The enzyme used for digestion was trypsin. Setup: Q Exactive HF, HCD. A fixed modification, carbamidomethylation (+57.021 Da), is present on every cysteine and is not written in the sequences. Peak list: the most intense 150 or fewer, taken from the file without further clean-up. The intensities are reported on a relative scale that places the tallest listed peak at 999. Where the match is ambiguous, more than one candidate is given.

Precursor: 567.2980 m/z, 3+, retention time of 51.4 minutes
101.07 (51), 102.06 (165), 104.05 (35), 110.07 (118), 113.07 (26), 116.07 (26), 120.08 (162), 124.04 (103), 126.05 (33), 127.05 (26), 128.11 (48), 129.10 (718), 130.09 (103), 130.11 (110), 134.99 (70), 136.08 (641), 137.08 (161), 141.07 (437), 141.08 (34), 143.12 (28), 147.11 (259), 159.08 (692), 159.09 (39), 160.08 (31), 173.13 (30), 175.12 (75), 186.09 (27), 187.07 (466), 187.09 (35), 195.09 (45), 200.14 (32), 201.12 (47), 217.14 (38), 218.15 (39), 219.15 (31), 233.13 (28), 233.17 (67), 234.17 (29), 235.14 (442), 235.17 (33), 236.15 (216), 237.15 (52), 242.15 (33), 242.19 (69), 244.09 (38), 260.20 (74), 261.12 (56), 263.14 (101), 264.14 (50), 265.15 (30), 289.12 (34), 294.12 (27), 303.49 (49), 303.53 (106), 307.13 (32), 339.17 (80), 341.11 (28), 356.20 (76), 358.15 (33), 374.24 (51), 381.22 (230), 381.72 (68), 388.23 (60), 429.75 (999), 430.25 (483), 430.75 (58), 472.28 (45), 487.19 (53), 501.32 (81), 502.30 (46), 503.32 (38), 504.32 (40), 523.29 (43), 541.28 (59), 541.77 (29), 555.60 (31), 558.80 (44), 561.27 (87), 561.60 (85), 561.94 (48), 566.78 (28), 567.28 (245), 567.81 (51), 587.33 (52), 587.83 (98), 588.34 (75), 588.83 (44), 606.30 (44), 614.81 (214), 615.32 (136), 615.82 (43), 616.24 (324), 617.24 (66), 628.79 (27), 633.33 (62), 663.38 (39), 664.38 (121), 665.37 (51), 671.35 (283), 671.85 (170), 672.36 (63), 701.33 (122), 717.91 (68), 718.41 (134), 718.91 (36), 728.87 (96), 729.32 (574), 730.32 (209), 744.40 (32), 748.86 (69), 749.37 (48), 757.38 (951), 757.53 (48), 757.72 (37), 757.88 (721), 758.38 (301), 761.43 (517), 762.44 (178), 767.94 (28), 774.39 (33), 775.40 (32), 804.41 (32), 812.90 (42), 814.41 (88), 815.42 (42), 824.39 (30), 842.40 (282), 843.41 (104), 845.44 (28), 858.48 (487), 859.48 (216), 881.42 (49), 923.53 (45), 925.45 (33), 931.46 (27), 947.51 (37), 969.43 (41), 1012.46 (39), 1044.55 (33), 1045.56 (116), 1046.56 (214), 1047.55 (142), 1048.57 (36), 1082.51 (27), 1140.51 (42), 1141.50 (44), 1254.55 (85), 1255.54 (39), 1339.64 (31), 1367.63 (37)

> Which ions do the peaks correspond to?
y1 +R 175.12, y3 +VN 388.23, y4 +I 501.32, y5 +Y 664.38, y6 +P 761.43, y6++ 381.22, y7 +P 858.48, y7++ 429.75, b2 +HG 195.09, b3 +Y 358.15, b4 +E 487.19, b5 +E 616.24, b6 +I 729.32, b7 +L 842.40, b7-H2O 824.39, a6 701.33, a7 814.41, immonium E 102.06, immonium H 110.07, immonium Y 136.08, immonium Y 13C 137.08, y6++ 13C 381.72, y7++ 13C 430.25, y7++ 13C2 430.75, b5 13C 617.24, y5 13C 665.37, b6 13C 730.32, b7 13C 843.41, y7 13C 859.48

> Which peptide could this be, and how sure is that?
HGYEEILPPYIVNR, very high, 99%

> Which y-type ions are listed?
y1, y3, y4, y5, y6 and y7.

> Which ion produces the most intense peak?
The ion y7++ gives the peak at m/z 429.75; it corresponds to the last 7 residues (PPYIVNR), charge 2+.

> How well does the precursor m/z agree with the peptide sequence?
Using the theoretical m/z of 567.2983, one obtains an error of -0.5 ppm.

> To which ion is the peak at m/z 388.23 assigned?
mz=388.23; ion=y3; description=the last 3 residues (VNR), charge 1+